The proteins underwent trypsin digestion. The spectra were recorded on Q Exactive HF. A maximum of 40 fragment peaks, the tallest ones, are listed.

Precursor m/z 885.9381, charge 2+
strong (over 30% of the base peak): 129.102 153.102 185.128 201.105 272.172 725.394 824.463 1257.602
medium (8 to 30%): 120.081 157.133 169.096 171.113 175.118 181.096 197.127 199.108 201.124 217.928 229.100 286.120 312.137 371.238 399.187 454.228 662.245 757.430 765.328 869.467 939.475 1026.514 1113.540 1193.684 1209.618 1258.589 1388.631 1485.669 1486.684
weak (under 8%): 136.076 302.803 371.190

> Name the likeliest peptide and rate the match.
LATPMGSSSDVPQEVPR
Assignment confidence: 99%

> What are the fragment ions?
{"a2": 157.13, "int TP-CO": 171.11, "y1": 175.12, "int TP-H2O": 181.10, "b2": 185.13, "int VP": 197.13, "int TP": 199.11, "int PM-CO": 201.11, "int PM": 229.10, "y2": 272.17, "int PMG": 286.12, "y3": 371.24, "int SDVP": 399.19, "int VPQE": 454.23, "y6": 725.39, "y7": 824.46, "y8": 939.48, "y9": 1026.51, "y10": 1113.54, "y12": 1257.60, "y13": 1388.63}

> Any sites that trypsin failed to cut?
None were missed.